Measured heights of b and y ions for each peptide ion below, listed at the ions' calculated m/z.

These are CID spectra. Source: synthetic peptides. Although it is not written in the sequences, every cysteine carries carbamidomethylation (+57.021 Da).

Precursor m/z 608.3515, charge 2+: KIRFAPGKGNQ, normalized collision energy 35
  242.186; 9 "b2"
  252.132; 3 "y5^2"
  261.119; 12 "y2"
  318.141; 3 "y3"
  336.177; 3 "y7^2"
  357.227; 6 "b6^2"
  398.287; 9 "b3"
  446.236; 9 "y4"
  478.295; 32 "b9^2"
  487.762; 15 "y9^2"
  503.257; 24 "y5"
  535.317; 100 "b10^2"
  544.304; 43 "y10^2"
  545.356; 21 "b4"
  616.393; 9 "b5"
  671.347; 8 "y7"
  713.446; 14 "b6"
  770.467; 9 "b7"
  818.416; 10 "y8"
  898.562; 8 "b8"
  955.584; 51 "b9"
  974.517; 31 "y9"
  1069.626; 81 "b10"
  1087.601; 10 "y10"

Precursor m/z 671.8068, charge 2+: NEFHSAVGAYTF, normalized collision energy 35
  244.093; 2 "b2"
  267.134; 28 "y2"
  391.161; 3 "b3"
  393.182; 11 "b7^2"
  430.197; 31 "y3"
  457.212; 7 "b9^2"
  501.234; 3 "y4"
  528.220; 4 "b4"
  538.743; 25 "b10^2"
  550.264; 1 "y10^2"
  558.256; 24 "y5"
  589.267; 100 "b11^2"
  614.785; 6 "y11^2"
  615.252; 6 "b5"
  657.324; 20 "y6"
  686.289; 12 "b6"
  728.361; 1 "y7"
  785.358; 45 "b7"
  815.393; 3 "y8"
  842.379; 6 "b8"
  913.416; 71 "b9"
  952.452; 2 "y9"
  1076.480; 51 "b10"
  1099.521; 5 "y10"
  1177.527; 6 "b11"
  1228.563; 1 "y11"

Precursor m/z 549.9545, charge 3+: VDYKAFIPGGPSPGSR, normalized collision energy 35
  160.090; 1 "y3^2"
  175.119; 1 "y1"
  208.616; 1 "y4^2"
  215.103; 1 "b2"
  252.132; 1 "y5^2"
  262.151; 1 "y2"
  289.153; 1 "b5^2"
  300.659; 8 "y6^2"
  319.172; 1 "y3"
  329.169; 2 "y7^2"
  357.680; 1 "y8^2"
  362.687; 1 "b6^2"
  378.166; 1 "b3"
  406.206; 100 "y9^2"
  416.225; 6 "y4"
  419.229; 2 "b7^2"
  462.749; 6 "y10^2"
  467.755; 3 "b8^2"
  496.266; 2 "b9^2"
  503.257; 1 "y5"
  506.261; 1 "b4"
  524.777; 11 "b10^2"
  536.283; 1 "y11^2"
  571.801; 1 "y12^2"
  573.303; 1 "b11^2"
  577.298; 1 "b5"
  600.310; 11 "y6"
  616.819; 3 "b12^2"
  635.849; 1 "y13^2"
  657.331; 2 "y7"
  665.346; 1 "b13^2"
  693.856; 1 "b14^2"
  714.353; 5 "y8"
  717.380; 6 "y14^2"
  724.366; 4 "b6"
  737.372; 1 "b15^2"
  774.894; 1 "y15^2"
  811.406; 4 "y9"
  837.451; 37 "b7"
  924.490; 1 "y10"
  934.503; 1 "b8"
  991.525; 1 "b9"
  1048.546; 4 "b10"
  1232.631; 1 "b12"

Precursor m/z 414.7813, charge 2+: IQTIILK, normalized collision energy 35
  147.113; 2 "y1"
  242.150; 5 "b2"
  260.197; 4 "y2"
  294.210; 1 "y5^2"
  343.198; 1 "b3"
  358.239; 8 "y6^2"
  373.281; 2 "y3"
  456.282; 1 "b4"
  486.365; 2 "y4"
  569.366; 1 "b5"
  587.413; 100 "y5"
  682.450; 1 "b6"
  715.471; 3 "y6"

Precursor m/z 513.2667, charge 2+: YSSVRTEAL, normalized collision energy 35
  203.139; 22 "y2"
  251.103; 35 "b2"
  295.169; 1 "y5^2"
  297.156; 2 "b5^2"
  332.182; 2 "y3"
  338.135; 3 "b3"
  347.680; 1 "b6^2"
  388.219; 6 "y7^2"
  412.201; 4 "b7^2"
  431.735; 2 "y8^2"
  433.229; 18 "y4"
  437.203; 3 "b4"
  447.719; 53 "b8^2"
  589.330; 27 "y5"
  593.304; 10 "b5"
  688.399; 17 "y6"
  694.352; 5 "b6"
  775.431; 100 "y7"
  823.394; 44 "b7"
  862.463; 16 "y8"
  894.432; 27 "b8"

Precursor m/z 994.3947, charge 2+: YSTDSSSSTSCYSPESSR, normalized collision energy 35
  349.183; 8 "y3"
  467.177; 3 "b4"
  478.226; 1 "y4"
  536.722; 6 "y9^2"
  554.209; 2 "b5"
  575.278; 100 "y5"
  587.246; 2 "y10^2"
  630.762; 5 "y11^2"
  641.241; 3 "b6"
  662.310; 82 "y6"
  674.278; 4 "y12^2"
  717.794; 1 "y13^2"
  728.273; 4 "b7"
  761.310; 4 "y14^2"
  815.305; 2 "b8"
  818.823; 7 "y15^2"
  825.374; 28 "y7"
  869.347; 11 "y16^2"
  916.353; 5 "b9"
  985.404; 36 "y8"
  1072.436; 54 "y9"
  1163.416; 11 "b11"
  1173.484; 30 "y10"
  1260.516; 40 "y11"
  1326.479; 22 "b12"
  1347.548; 45 "y12"
  1413.511; 41 "b13"
  1434.580; 17 "y13"
  1521.612; 17 "y14"
  1813.671; 3 "b17"
  1824.719; 2 "y17"

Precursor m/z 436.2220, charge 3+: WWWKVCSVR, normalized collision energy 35
  175.119; 3 "y1"
  181.113; 1 "y3^2"
  261.129; 2 "y4^2"
  274.187; 1 "y2"
  310.663; 3 "y5^2"
  344.174; 2 "b4^2"
  361.219; 5 "y3"
  373.166; 26 "b2"
  374.710; 11 "y6^2"
  393.708; 3 "b5^2"
  467.750; 100 "y7^2"
  473.723; 2 "b6^2"
  517.239; 1 "b7^2"
  521.250; 8 "y4"
  559.245; 1 "b3"
  560.790; 58 "y8^2"
  620.318; 7 "y5"
  687.340; 2 "b4"
  748.413; 1 "y6"
  786.409; 1 "b5"
  946.439; 1 "b6"

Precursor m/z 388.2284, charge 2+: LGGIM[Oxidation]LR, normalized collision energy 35
  171.113; 43 "b2"
  175.119; 16 "y1"
  228.134; 13 "b3"
  274.665; 3 "y4^2"
  288.203; 17 "y2"
  303.176; 39 "y5^2"
  331.686; 29 "y6^2"
  341.218; 14 "b4"
  435.238; 76 "y3"
  488.254; 9 "b5"
  548.323; 14 "y4"
  601.338; 7 "b6"
  605.344; 100 "y5"
  662.365; 98 "y6"

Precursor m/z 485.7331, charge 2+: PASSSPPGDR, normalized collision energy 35
  169.097; 21 "b2"
  175.119; 13 "y1"
  256.129; 20 "b3"
  271.140; 1 "y5^2"
  343.161; 13 "b4"
  347.167; 4 "y3"
  430.193; 30 "b5"
  437.207; 27 "y9^2"
  527.246; 10 "b6"
  541.273; 100 "y5"
  624.299; 11 "b7"
  628.305; 33 "y6"
  681.320; 1 "b8"
  715.337; 21 "y7"
  796.347; 13 "b9"
  802.369; 66 "y8"
  873.406; 13 "y9"

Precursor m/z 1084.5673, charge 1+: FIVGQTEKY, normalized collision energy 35
  310.176; 5 "y2"
  360.228; 15 "b3"
  417.250; 5 "b4"
  439.219; 5 "y3"
  540.266; 34 "y4"
  545.308; 24 "b5"
  646.356; 26 "b6"
  668.325; 7 "y5"
  725.346; 84 "y6"
  775.398; 41 "b7"
  824.415; 100 "y7"
  903.493; 47 "b8"
  937.499; 6 "y8"

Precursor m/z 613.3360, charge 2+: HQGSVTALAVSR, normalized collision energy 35
  175.119; 1 "y1"
  262.151; 3 "y2"
  266.125; 19 "b2"
  323.146; 1 "b3"
  341.169; 1 "b7^2"
  359.216; 1 "y7^2"
  361.219; 4 "y3"
  397.711; 1 "b8^2"
  410.178; 1 "b4"
  432.257; 10 "y4"
  433.230; 2 "b9^2"
  452.267; 1 "y9^2"
  509.247; 6 "b5"
  526.280; 2 "b11^2"
  545.341; 18 "y5"
  616.378; 2 "y6"
  681.331; 2 "b7"
  717.425; 21 "y7"
  794.416; 3 "b8"
  816.494; 9 "y8"
  865.453; 3 "b9"
  903.526; 10 "y9"
  960.547; 100 "y10"
  964.521; 3 "b10"
  1051.553; 1 "b11"
  1088.606; 23 "y11"

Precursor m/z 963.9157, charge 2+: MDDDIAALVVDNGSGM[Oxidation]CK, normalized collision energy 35
  307.143; 3 "y2"
  362.102; 2 "b3"
  454.179; 4 "y3"
  477.129; 5 "b4"
  492.200; 1 "y9^2"
  511.200; 10 "y4"
  590.213; 8 "b5"
  598.232; 8 "y5"
  598.276; 8 "y11^2"
  655.254; 14 "y6"
  661.250; 9 "b6"
  669.313; 1 "y13^2"
  725.855; 1 "y14^2"
  732.287; 17 "b7"
  769.297; 29 "y7"
  783.369; 1 "y15^2"
  840.882; 2 "y16^2"
  845.371; 36 "b8"
  884.324; 72 "y8"
  898.396; 1 "y17^2"
  944.439; 53 "b9"
  983.392; 100 "y9"
  1043.508; 23 "b10"
  1082.460; 92 "y10"
  1158.535; 11 "b11"
  1195.545; 41 "y11"
  1266.582; 30 "y12"
  1272.578; 7 "b12"
  1329.599; 6 "b13"
  1337.619; 28 "y13"
  1416.631; 7 "b14"
  1450.703; 3 "y14"
  1473.653; 2 "b15"
  1565.730; 1 "y15"
  1620.688; 6 "b16"
  1680.757; 1 "y16"
  1780.719; 2 "b17"

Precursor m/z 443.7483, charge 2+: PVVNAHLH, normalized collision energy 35
  156.077; 15 "y1"
  197.128; 32 "b2"
  239.132; 1 "y4^2"
  269.161; 7 "y2"
  296.154; 10 "y5^2"
  296.197; 10 "b3"
  309.672; 1 "b6^2"
  345.688; 5 "y6^2"
  366.214; 1 "b7^2"
  395.222; 6 "y7^2"
  406.220; 7 "y3"
  410.240; 3 "b4"
  477.257; 8 "y4"
  481.277; 4 "b5"
  591.300; 29 "y5"
  618.336; 8 "b6"
  690.368; 100 "y6"
  731.420; 28 "b7"
  789.437; 8 "y7"

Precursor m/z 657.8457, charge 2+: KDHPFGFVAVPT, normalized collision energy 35
  217.118; 31 "y2"
  244.129; 1 "b2"
  316.187; 2 "y3"
  381.188; 3 "b3"
  387.224; 1 "y4"
  415.203; 1 "b7^2"
  464.737; 1 "b8^2"
  478.241; 1 "b4"
  486.292; 2 "y5"
  500.256; 6 "b9^2"
  536.285; 5 "y10^2"
  549.790; 32 "b10^2"
  598.317; 14 "b11^2"
  625.309; 2 "b5"
  633.361; 1 "y6"
  682.331; 1 "b6"
  690.382; 1 "y7"
  829.399; 6 "b7"
  837.451; 1 "y8"
  928.468; 5 "b8"
  934.503; 4 "y9"
  999.505; 7 "b9"
  1071.562; 2 "y10"
  1098.573; 100 "b10"
  1186.589; 1 "y11"
  1195.626; 1 "b11"